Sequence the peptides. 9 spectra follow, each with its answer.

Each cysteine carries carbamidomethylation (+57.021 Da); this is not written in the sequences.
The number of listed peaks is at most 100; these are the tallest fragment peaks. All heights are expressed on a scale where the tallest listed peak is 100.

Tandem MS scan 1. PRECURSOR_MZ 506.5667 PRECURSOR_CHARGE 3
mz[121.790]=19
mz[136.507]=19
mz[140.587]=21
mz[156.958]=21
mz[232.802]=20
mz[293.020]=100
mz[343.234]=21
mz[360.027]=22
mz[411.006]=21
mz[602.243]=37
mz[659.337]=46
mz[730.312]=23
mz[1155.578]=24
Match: SREDGGQEGGDSPVK
Posterior probability: 90%
Runners-up: -
Error: +1.9 ppm
Protein match: Hyaluronan/mRNA-binding protein domain-containing protein (NEMVEDRAFT_v1g240667, A7RTY8)
Precursor neutral mass: 1516.678 Da
Fragment matches: y3 (343.234), y7 (659.337), b6 (602.243), b7 (730.312)

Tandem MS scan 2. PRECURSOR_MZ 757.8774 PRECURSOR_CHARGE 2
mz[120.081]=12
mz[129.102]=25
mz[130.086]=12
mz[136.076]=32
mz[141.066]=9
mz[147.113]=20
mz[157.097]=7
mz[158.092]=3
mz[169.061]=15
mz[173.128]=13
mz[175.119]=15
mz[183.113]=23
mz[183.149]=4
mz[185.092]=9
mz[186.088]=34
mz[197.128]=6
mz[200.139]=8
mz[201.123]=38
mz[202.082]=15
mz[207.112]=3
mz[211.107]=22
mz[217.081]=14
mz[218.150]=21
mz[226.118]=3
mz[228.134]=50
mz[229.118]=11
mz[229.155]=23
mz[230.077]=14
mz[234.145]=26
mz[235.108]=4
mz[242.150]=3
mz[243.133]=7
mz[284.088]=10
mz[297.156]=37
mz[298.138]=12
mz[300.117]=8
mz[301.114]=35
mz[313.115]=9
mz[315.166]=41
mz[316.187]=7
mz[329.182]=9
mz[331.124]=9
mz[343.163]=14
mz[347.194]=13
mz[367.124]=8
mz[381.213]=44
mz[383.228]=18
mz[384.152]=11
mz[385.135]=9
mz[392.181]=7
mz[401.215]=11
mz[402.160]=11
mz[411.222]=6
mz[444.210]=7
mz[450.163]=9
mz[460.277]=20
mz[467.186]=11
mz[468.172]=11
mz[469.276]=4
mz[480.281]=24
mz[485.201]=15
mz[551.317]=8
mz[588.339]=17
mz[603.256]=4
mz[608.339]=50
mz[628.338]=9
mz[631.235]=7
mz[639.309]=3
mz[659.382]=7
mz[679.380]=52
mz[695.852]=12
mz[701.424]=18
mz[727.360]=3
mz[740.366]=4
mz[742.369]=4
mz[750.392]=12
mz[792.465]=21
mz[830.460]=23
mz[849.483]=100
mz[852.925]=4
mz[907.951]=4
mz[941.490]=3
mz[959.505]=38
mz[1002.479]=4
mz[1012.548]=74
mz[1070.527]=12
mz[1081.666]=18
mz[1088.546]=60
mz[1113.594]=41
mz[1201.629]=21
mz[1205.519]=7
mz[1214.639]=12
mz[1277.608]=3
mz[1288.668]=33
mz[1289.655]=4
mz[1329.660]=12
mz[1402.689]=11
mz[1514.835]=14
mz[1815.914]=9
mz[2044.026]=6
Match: ANDTTYGLAGAVFSK
Posterior probability: 99%
Runners-up: -
Error: -0.7 ppm
Protein match: Aldehyde dehydrogenase domain-containing protein (NEMVEDRAFT_v1g245626, A7SJA5)
Precursor neutral mass: 1513.740 Da
Fragment matches: y1 (147.113), y2 (234.145), y3 (381.213), y4 (480.281), y5 (551.317), y6 (608.339), y7 (679.380), y8 (792.465), y9 (849.483), y10 (1012.548), y11 (1113.594), y12 (1214.639), y13 (1329.660), b2 (186.088), b3 (301.114), b4 (402.160), y1-H2O (129.102), y1-NH3 (130.086), b2-NH3 (169.061), b3-NH3 (284.088), b4-H2O (384.152), b4-NH3 (385.135), b5-H2O (485.201), a2 (158.092), internal-ND-CO (202.082), internal-FS-CO (207.112), internal-DT (217.081), internal-GAV (228.134), internal-ND (230.077), internal-FS (235.108), internal-GLA (242.150), internal-NDT-H2O (313.115), internal-NDT (331.124), F immonium (120.081), Y immonium (136.076)

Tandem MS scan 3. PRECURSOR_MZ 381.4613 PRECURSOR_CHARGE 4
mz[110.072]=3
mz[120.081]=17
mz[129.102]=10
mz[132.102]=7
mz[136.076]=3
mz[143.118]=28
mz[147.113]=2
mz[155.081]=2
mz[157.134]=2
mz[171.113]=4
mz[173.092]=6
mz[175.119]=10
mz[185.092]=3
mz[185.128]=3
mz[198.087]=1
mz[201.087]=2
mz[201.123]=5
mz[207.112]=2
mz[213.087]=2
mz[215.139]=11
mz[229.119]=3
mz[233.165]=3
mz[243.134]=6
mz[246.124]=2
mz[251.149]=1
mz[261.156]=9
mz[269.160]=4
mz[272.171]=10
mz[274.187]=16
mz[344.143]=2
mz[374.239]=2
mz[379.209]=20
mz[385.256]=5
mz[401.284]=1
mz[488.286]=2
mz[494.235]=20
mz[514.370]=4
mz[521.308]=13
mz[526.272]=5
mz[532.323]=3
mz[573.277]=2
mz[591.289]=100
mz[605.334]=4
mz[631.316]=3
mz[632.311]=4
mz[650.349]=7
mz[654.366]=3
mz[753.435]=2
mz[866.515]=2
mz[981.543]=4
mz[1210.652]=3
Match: IAEDIDLVKHDVR
Posterior probability: 90%
Runners-up: -
Error: +0.6 ppm
Protein match: EF-hand domain-containing protein (NEMVEDRAFT_v1g98857, A7RZI2)
Precursor neutral mass: 1521.816 Da
Fragment matches: y1 (175.119), y2 (274.187), y4 (526.272), y5 (654.366), y6 (753.435), y7 (866.515), y8 (981.543), y10(2+) (605.334), b2 (185.128), a2 (157.134), H immonium (110.072)

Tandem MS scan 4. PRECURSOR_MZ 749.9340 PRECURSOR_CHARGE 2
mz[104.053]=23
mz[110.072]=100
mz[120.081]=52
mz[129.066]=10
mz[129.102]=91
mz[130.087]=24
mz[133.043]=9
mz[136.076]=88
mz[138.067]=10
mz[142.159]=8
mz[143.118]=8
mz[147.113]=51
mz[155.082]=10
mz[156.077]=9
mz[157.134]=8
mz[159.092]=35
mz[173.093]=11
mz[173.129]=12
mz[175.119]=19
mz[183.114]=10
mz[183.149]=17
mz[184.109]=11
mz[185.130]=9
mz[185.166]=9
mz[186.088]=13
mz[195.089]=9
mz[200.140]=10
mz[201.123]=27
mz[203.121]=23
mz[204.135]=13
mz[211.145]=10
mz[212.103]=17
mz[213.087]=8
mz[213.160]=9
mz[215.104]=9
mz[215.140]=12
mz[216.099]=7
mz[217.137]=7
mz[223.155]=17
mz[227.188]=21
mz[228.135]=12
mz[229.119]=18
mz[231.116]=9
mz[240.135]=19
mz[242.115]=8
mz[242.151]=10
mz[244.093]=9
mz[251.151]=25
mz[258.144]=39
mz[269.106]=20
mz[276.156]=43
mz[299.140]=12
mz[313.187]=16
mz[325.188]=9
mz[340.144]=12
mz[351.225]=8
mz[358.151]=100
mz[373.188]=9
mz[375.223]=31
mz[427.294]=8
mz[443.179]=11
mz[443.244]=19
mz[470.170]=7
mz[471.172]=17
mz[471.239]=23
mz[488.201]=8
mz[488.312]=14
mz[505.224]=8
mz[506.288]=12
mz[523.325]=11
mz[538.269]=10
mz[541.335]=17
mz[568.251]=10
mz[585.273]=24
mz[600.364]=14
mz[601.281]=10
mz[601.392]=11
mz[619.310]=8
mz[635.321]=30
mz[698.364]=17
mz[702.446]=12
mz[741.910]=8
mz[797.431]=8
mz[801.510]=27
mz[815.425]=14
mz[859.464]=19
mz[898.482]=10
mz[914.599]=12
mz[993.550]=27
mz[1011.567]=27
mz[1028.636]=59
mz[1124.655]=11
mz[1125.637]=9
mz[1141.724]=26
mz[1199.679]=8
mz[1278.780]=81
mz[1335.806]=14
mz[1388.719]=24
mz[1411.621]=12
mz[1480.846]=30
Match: ENNGKKQLVLVEK
Posterior probability: 95%
Runners-up: -
Error: +1.3 ppm
Protein match: Uncharacterized protein (NEMVEDRAFT_v1g244159, A7SBP3)
Precursor neutral mass: 1497.853 Da
Fragment matches: y1 (147.113), y2 (276.156), y3 (375.223), y4 (488.312), y10 (1141.724), b2 (244.093), b9 (1011.567), b9(2+) (506.288), b10 (1124.655), y1-H2O (129.102), y1-NH3 (130.087), y2-H2O (258.144), b9-H2O (993.550), a2 (216.099)

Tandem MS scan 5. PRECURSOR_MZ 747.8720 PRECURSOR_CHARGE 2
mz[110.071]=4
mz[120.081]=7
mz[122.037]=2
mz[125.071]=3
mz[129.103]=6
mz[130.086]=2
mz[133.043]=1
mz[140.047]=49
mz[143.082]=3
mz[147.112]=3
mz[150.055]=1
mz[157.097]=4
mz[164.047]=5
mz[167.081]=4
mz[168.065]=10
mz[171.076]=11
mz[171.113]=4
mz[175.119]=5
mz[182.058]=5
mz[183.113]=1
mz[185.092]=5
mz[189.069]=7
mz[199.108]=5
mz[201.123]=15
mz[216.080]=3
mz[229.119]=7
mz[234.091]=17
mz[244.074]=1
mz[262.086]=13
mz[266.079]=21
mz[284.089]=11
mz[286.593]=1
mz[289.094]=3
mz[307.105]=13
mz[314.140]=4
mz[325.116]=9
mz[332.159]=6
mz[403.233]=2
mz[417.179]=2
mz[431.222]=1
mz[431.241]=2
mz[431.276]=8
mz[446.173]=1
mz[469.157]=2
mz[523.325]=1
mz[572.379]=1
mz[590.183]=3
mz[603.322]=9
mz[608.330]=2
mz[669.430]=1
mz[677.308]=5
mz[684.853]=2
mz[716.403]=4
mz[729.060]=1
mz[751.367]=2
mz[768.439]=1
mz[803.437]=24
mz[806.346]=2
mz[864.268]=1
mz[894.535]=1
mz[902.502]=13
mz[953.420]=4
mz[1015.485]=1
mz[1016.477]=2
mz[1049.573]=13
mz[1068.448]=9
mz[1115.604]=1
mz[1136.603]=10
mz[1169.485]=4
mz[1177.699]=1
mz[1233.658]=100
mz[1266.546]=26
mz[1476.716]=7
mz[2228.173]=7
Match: CTPSFVSLGDKQR
Posterior probability: 99%
Runners-up: -
Error: -0.1 ppm
Protein match: Uncharacterized protein (NEMVEDRAFT_v1g233881, A7RFJ9)
Precursor neutral mass: 1493.729 Da
Fragment matches: y1 (175.119), y3 (431.276), y5 (603.322), y6 (716.403), y7 (803.437), y8 (902.502), y9 (1049.573), y10 (1136.603), y11 (1233.658), b2 (262.086), b4 (446.173), y11-H2O(2+) (608.330), b2-H2O (244.074), a1 (133.043), a2 (234.091), internal-PS-CO (157.097), internal-PS-H2O (167.081), internal-LG (171.113), internal-SL-H2O (183.113), internal-PS (185.092), internal-TP (199.108), internal-SL (201.123), internal-PSF (332.159), F immonium (120.081)

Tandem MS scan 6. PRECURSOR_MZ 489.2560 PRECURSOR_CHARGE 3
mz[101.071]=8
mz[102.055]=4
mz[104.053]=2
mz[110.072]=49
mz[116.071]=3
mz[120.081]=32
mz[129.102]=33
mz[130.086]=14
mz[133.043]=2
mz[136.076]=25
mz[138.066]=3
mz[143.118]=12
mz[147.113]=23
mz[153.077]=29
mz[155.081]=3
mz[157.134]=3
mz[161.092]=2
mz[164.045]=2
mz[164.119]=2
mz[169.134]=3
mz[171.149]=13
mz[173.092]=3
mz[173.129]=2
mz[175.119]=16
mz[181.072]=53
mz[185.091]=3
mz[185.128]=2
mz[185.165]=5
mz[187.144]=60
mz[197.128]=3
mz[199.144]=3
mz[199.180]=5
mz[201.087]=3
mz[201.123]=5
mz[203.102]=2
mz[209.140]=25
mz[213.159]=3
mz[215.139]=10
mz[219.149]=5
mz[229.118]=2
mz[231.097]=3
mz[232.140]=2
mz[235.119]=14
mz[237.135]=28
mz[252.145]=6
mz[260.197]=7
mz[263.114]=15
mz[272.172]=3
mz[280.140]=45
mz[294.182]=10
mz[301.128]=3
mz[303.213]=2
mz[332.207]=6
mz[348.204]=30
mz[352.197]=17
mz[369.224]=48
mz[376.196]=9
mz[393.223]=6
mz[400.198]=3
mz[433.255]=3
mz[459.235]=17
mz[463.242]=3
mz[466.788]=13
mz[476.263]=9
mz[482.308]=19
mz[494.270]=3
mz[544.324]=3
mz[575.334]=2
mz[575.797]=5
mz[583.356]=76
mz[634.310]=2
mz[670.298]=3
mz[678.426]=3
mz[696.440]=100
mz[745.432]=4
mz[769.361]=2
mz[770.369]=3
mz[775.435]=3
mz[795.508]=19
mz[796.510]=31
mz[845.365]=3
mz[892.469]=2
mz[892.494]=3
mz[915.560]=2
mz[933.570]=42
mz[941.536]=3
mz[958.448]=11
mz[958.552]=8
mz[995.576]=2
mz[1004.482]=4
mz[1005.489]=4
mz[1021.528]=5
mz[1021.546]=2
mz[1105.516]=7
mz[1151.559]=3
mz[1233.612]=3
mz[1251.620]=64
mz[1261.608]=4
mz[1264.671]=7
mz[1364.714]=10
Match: TLTEEEREALFK
Posterior probability: 99%
Runners-up: -
Error: +0.1 ppm
Protein match: Ribonuclease (NEMVEDRAFT_v1g210941, A7SEB2)
Precursor neutral mass: 1464.746 Da
Fragment matches: y1 (147.113), y2 (294.182), y7 (892.494), y8 (1021.528), y9(2+) (575.797), y10 (1251.620), y11 (1364.714), b2 (215.139), y1-H2O (129.102), y1-NH3 (130.086), y6-H2O (745.432), y10-H2O (1233.612), b2-H2O (197.128), a2 (187.144), E immonium (102.055), F immonium (120.081)

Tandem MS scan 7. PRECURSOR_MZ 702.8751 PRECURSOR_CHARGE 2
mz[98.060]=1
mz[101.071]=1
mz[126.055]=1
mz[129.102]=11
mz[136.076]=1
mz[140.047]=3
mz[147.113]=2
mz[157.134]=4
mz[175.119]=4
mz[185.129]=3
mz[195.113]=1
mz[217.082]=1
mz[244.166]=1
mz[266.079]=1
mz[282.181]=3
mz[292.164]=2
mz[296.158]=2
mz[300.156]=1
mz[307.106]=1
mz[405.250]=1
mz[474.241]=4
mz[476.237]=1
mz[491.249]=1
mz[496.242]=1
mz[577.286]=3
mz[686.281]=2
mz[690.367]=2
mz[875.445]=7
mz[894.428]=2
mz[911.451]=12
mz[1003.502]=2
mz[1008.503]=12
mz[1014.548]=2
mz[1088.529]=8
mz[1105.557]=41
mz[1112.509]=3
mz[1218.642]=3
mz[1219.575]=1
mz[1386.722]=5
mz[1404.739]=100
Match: VSLPPPPPECRR
Posterior probability: 99%
Runners-up: -
Error: +0.9 ppm
Precursor neutral mass: 1403.736 Da
Fragment matches: y1 (175.119), y3 (491.249), y7 (911.451), y8 (1008.503), y9 (1105.557), y10 (1218.642), y7-NH3 (894.428), y8-NH3(2+) (496.242), y9-NH3 (1088.529), b3-H2O (282.181), precursor (1404.739), internal-PPP (292.164), internal-LPPP (405.250)

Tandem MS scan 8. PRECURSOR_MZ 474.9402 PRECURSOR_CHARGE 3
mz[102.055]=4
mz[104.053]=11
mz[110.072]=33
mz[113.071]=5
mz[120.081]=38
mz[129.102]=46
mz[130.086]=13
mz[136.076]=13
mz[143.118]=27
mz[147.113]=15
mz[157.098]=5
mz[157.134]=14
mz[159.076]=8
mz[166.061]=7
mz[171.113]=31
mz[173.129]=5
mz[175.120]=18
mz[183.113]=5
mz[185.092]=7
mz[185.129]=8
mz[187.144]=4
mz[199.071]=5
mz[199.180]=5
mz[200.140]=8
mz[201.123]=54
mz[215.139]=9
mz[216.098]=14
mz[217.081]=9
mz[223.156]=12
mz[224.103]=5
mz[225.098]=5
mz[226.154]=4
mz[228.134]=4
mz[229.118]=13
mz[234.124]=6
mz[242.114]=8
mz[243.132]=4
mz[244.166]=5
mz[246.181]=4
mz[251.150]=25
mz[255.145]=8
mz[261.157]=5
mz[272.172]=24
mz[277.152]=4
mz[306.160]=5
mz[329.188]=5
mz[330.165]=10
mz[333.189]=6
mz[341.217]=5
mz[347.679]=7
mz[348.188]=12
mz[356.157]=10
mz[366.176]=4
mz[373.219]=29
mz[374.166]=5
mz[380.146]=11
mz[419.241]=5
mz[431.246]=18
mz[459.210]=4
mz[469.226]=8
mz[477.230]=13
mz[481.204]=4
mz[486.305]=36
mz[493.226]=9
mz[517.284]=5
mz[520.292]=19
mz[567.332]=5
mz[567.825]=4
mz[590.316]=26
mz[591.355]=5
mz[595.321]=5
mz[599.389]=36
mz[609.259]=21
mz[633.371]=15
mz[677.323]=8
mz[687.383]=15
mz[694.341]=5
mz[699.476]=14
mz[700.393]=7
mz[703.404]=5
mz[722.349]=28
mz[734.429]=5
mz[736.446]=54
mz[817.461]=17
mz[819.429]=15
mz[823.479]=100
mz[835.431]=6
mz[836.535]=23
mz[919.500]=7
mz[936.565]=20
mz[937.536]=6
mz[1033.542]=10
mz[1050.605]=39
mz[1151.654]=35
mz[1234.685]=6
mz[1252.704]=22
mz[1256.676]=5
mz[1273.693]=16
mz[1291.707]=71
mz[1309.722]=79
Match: IGTTNISHLLTPR
Posterior probability: 99%
Runners-up: -
Error: -0.2 ppm
Protein match: Dimethylglycine dehydrogenase, mitochondrial (NEMVEDRAFT_v1g243380, A7S7H8)
Precursor neutral mass: 1421.799 Da
Fragment matches: y1 (175.120), y2 (272.172), y3 (373.219), y4 (486.305), y5 (599.389), y6 (736.446), y7 (823.479), y8 (936.565), y11 (1252.704), y12 (1309.722), b2 (171.113), b10 (1050.605), b11 (1151.654), y2-NH3 (255.145), y10-H2O(2+) (567.332), y10-NH3(2+) (567.825), y11-H2O (1234.685), y12-H2O (1291.707), b9-H2O (919.500), b10-NH3(2+) (517.284), a2 (143.118), a3 (244.166), internal-GT (159.076), internal-IS-CO (173.129), internal-IS-H2O (183.113), internal-LT-CO (187.144), internal-NI-CO (200.140), internal-IS (201.123), internal-LT (215.139), internal-TN (216.098), internal-HL-CO (223.156), internal-SH (225.098), internal-NI (228.134), internal-HL (251.150), internal-GTTN (374.166), H immonium (110.072)

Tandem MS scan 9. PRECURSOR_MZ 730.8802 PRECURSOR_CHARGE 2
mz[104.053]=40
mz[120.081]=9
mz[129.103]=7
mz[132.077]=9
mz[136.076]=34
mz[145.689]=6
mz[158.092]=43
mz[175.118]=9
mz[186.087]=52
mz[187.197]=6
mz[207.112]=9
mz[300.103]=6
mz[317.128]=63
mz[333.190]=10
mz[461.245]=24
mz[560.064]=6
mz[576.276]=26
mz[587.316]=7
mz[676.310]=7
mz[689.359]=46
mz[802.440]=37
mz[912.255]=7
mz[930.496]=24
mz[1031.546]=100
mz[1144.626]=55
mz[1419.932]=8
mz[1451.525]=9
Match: NAMLTQILDQSAR
Posterior probability: 99%
Runners-up: -
Error: +0.4 ppm
Protein match: Programmed cell death protein 5 (NEMVEDRAFT_v1g165764, A7S2W2)
Precursor neutral mass: 1459.746 Da
Fragment matches: y1 (175.118), y3 (333.190), y4 (461.245), y5 (576.276), y6 (689.359), y7 (802.440), y8 (930.496), y9 (1031.546), y10 (1144.626), b2 (186.087), b3 (317.128), b3-NH3 (300.103), a2 (158.092), M immonium (104.053)

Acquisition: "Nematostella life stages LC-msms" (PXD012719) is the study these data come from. This sample is of Nematostella vectensis origin. Enzymatic digestion was performed using trypsin. Mass spectrometer used: Q Exactive. The peak lists were processed by MaxQuant, which moves fragments of known charge to their 1+ m/z.